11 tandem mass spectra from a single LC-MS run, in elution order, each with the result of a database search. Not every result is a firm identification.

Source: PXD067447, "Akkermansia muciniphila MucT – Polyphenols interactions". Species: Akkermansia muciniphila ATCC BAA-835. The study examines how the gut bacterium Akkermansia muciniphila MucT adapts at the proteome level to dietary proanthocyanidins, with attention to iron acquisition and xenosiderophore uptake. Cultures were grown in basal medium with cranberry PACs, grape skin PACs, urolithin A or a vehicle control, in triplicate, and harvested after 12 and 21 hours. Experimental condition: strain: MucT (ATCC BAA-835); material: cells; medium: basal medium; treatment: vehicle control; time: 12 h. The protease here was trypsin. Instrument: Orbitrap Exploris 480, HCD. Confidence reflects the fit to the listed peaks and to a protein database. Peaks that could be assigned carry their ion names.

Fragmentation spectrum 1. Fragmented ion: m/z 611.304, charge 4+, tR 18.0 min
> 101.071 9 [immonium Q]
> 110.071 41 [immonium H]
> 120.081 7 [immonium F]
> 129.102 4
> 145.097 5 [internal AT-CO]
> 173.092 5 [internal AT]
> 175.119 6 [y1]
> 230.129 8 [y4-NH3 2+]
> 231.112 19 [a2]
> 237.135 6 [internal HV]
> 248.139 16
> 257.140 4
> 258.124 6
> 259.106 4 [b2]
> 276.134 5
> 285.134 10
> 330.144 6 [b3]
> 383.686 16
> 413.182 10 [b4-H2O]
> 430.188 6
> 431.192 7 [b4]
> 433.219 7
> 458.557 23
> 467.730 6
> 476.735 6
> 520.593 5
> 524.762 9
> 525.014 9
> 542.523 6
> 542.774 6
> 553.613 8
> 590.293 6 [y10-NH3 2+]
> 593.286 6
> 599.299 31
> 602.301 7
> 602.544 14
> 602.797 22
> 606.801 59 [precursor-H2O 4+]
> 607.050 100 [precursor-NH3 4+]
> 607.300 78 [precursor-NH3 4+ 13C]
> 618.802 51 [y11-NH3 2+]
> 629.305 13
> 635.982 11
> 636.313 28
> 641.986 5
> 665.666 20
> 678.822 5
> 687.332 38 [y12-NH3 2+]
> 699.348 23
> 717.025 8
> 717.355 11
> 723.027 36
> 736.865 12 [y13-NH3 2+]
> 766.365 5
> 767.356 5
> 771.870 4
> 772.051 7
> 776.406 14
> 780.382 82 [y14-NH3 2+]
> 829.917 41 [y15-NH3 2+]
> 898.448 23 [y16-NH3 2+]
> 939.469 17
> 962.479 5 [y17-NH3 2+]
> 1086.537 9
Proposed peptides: {"[Gln->pyro-Glu]-QFATAQHVSVHGYNGRETLTSR": 0.60, "anything else": 0.40}

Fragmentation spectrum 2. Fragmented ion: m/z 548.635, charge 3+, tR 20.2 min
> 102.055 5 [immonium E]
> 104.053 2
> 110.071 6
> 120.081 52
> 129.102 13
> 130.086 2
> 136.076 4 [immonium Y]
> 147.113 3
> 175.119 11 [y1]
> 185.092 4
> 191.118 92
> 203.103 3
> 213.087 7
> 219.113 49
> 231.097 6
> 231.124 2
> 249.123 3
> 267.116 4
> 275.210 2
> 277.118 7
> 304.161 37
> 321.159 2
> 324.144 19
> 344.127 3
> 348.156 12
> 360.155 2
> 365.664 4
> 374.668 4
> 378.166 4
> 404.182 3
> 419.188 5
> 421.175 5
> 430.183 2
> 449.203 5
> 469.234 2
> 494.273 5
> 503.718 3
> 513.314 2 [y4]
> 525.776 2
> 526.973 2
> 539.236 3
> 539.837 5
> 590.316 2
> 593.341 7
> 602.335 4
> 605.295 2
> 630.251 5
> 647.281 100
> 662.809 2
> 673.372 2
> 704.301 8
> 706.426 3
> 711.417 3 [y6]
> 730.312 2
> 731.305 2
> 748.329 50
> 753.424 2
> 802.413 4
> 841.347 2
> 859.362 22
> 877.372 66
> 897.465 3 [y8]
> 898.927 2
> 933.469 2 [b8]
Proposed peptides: {"QRVYTVGEPTPLQR": 0.85, "anything else": 0.15}
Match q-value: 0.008
Taxon: Akkermansia muciniphila
Further peaks fit a co-eluting peptide: AFETPMDER, charge 2, m/z 548.24; its peaks: b2 219.113, y2 304.161, b3 348.156, y3 419.188, b4 449.203, y5 647.281, y6 748.329, y7 877.372

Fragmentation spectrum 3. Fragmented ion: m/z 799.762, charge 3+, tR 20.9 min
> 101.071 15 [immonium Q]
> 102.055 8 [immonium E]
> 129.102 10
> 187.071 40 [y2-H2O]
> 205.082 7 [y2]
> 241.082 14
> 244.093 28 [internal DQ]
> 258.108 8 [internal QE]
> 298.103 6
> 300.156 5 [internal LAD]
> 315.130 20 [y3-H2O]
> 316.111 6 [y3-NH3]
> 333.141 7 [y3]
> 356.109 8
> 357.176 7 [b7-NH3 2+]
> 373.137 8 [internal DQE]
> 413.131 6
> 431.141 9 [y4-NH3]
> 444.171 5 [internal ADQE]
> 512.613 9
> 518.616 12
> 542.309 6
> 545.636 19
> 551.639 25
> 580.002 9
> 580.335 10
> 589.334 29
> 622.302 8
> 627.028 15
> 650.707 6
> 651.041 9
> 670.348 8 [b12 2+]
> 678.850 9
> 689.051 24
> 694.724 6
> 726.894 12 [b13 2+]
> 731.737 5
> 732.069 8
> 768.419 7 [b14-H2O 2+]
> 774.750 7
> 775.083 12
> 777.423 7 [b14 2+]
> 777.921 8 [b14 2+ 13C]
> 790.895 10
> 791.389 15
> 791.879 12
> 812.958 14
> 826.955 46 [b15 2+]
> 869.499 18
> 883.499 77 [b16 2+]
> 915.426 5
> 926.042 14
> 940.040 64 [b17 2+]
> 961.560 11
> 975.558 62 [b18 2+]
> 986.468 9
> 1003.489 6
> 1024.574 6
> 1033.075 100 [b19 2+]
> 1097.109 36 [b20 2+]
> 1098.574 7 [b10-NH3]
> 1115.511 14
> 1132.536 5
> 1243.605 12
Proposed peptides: {"GSANMIRKRTSHITVILADQEG": 0.90}
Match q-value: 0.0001
Taxon: Akkermansia muciniphila

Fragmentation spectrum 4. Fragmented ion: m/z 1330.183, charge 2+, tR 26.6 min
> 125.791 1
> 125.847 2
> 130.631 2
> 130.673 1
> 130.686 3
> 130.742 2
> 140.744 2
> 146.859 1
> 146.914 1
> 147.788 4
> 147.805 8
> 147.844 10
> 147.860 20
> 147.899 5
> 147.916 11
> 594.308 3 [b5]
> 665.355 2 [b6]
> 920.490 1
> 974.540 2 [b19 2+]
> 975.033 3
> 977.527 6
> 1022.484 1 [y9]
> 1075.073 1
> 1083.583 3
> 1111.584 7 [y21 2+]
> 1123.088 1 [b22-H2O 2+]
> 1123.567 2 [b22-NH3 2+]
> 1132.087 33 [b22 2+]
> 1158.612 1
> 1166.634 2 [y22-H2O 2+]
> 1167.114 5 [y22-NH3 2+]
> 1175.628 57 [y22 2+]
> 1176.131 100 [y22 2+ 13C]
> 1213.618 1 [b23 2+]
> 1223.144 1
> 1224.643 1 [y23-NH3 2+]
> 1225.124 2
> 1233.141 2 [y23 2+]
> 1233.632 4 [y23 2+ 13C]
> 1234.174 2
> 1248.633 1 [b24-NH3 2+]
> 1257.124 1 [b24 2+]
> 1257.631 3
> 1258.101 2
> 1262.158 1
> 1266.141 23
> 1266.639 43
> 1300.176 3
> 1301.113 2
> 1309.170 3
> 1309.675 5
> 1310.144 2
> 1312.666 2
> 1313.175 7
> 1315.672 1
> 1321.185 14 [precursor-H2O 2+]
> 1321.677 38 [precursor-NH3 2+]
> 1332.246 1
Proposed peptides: {"HGDKRAPIFVGGGVVFGPRPCDYSK": 0.90}
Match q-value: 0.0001
Taxon: Akkermansia muciniphila

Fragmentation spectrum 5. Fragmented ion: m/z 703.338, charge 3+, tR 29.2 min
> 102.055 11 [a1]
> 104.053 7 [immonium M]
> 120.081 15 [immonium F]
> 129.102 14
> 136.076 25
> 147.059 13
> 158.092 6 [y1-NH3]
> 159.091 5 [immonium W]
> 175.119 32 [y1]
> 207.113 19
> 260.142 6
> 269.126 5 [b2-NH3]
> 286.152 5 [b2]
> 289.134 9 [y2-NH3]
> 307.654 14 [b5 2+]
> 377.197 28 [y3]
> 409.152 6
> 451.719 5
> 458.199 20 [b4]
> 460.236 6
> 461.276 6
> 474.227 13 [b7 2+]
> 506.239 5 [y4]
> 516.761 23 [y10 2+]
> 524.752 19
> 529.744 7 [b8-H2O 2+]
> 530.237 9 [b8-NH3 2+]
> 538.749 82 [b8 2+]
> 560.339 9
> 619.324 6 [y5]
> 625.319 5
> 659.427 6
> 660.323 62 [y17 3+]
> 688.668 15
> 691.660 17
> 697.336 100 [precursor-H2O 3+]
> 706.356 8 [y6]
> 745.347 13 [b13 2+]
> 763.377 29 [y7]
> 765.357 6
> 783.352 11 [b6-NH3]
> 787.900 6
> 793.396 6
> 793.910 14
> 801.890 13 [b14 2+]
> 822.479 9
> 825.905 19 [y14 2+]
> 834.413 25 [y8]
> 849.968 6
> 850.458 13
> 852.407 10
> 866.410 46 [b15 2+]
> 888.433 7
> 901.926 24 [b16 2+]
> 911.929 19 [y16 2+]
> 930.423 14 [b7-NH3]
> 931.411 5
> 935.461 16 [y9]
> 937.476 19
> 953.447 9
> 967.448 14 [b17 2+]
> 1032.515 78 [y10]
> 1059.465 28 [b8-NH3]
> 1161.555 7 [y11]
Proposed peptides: {"ERGDRWFEPTAGSLEAMR": 0.99}
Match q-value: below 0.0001
Taxon: Akkermansia muciniphila

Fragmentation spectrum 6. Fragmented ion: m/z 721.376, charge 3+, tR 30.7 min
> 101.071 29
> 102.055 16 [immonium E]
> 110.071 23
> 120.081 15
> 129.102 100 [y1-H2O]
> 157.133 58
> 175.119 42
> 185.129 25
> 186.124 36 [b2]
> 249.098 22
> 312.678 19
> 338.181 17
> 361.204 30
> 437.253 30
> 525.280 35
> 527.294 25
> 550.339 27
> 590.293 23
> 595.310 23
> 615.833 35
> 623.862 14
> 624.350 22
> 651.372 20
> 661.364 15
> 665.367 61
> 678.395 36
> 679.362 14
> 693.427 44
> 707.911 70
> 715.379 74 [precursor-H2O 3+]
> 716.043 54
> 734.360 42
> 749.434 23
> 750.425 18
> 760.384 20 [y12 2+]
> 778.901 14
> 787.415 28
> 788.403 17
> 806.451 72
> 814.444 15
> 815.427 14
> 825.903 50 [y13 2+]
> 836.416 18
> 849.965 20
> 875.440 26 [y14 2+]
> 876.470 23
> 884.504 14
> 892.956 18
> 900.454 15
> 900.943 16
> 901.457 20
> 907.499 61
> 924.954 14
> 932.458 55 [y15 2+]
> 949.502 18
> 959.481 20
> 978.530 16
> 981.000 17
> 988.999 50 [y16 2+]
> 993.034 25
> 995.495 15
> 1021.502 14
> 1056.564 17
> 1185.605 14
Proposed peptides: {"GKLNVMESLEERMENVRK": 0.90}
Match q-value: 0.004
Taxon: Akkermansia muciniphila

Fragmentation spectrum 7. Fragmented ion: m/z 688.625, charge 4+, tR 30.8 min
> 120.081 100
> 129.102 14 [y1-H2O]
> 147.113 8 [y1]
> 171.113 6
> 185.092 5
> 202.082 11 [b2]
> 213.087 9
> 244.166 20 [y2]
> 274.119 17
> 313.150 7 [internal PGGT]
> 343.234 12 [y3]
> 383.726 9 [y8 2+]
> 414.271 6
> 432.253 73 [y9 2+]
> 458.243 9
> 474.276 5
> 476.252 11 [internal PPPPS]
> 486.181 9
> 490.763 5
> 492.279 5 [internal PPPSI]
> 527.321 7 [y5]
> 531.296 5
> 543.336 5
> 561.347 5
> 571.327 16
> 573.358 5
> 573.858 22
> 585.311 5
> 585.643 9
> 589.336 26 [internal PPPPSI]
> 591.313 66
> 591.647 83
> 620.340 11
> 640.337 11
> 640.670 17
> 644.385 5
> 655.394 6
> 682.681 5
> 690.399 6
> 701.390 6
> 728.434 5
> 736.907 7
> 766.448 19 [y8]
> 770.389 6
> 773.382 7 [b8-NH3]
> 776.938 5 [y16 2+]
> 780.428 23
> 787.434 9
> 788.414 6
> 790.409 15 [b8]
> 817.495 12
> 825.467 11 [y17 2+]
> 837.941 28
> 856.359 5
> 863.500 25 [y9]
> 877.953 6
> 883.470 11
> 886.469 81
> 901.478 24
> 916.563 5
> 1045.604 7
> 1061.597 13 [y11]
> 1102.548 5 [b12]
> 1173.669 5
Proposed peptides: {"SNPPPPSIPGGTPPPPSIPTPPAAPSVPK": 0.90}
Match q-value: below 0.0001
Further peaks fit a co-eluting peptide: GSFPDSADLQEVKFQAPVK, charge 3, m/z 688.35; its peaks: y4 414.271, y7 817.495, y8 916.563, y9 1045.604, y10 1173.669

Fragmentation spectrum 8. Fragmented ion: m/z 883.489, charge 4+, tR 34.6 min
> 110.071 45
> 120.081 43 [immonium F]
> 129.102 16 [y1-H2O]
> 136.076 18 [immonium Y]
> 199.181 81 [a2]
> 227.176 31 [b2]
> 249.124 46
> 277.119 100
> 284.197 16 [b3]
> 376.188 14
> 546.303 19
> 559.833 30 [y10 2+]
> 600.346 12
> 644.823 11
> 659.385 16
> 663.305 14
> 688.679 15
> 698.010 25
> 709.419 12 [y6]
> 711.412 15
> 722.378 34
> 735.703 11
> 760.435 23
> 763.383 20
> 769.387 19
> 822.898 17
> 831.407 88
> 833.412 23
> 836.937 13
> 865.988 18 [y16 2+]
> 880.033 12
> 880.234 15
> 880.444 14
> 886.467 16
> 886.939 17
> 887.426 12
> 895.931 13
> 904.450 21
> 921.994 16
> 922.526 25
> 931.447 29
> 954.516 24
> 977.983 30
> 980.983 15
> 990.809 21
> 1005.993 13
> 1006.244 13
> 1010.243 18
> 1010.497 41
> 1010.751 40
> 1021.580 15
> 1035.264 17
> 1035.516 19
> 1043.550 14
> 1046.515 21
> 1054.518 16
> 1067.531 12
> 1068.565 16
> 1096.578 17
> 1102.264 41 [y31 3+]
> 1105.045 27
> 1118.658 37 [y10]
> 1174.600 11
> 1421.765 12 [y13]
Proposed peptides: {"LLGADYEQLVNSKGKIAPVISDTPVNVSFKVTK": 0.60, "anything else": 0.40}

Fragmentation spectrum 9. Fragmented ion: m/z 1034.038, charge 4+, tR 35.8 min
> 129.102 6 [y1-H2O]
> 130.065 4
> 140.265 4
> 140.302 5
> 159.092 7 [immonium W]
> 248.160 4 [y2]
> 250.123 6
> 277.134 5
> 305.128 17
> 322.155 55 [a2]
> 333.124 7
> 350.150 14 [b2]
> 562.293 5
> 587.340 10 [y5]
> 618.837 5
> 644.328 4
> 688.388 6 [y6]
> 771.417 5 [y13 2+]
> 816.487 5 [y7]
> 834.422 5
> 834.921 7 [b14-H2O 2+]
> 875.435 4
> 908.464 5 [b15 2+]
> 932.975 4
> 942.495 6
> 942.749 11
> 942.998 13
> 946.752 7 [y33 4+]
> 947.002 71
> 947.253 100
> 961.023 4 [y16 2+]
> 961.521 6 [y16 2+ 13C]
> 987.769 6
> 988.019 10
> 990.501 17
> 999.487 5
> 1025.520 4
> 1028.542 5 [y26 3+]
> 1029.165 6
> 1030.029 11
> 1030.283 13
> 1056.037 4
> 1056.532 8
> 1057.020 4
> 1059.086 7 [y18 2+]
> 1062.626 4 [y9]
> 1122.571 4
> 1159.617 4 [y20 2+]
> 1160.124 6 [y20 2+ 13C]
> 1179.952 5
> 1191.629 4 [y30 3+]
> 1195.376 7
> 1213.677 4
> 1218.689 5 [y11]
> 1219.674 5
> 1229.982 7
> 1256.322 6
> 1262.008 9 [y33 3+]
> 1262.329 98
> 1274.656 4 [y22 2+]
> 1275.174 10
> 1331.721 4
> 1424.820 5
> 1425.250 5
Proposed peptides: {"WYPGGGIYRHVWLTESNPVHIEHWGVFVKTPEITK": 0.90}
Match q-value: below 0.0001
Taxon: Akkermansia muciniphila

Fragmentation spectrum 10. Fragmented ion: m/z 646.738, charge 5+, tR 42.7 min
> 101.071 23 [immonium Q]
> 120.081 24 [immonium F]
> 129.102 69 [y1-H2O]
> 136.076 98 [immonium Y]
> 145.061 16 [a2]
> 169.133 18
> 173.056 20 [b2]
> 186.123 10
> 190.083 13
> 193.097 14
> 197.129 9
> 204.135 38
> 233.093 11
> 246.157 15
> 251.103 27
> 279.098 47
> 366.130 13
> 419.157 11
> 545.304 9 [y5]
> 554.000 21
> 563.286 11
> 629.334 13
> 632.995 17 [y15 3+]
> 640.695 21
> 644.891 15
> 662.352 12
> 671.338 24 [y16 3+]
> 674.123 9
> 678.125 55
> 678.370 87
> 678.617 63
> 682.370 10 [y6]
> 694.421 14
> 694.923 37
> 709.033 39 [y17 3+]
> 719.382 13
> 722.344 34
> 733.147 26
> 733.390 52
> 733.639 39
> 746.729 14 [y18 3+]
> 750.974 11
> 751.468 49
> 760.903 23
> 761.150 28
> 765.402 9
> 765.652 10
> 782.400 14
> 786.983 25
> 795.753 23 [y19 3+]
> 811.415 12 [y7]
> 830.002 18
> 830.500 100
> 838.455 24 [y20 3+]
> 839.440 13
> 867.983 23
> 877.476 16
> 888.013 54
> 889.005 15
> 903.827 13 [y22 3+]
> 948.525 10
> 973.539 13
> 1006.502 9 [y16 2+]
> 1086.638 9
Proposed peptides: {"DGQGYPVKFLIDYVRFYQTKEHAQQAK": 0.90}
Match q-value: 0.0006
Taxon: Akkermansia muciniphila

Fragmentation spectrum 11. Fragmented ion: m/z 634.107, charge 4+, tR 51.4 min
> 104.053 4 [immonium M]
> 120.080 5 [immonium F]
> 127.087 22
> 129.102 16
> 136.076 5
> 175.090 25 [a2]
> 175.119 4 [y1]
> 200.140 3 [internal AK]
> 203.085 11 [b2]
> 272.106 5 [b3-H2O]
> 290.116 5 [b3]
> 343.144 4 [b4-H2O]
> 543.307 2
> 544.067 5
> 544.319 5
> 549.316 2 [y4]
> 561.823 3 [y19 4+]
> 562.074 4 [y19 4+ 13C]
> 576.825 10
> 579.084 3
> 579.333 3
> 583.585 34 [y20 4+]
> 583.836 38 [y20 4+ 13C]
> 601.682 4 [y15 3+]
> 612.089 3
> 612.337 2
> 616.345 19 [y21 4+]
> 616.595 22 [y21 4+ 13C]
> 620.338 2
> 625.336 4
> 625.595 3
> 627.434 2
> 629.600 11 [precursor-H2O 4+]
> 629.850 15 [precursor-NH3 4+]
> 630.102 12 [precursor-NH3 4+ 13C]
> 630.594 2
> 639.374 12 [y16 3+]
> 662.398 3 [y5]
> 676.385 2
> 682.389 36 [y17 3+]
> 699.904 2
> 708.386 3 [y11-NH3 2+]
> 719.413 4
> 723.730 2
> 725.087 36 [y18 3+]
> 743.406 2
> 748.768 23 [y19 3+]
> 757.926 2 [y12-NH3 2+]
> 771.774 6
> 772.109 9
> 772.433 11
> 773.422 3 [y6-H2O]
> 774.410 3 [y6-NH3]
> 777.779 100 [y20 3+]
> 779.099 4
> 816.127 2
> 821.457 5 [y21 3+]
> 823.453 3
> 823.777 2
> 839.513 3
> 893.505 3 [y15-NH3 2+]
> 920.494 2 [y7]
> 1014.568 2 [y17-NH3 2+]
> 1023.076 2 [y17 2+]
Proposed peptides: {"AMSAKELSALVRSLREELFNLR": 0.99}
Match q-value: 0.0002
Taxon: Akkermansia muciniphila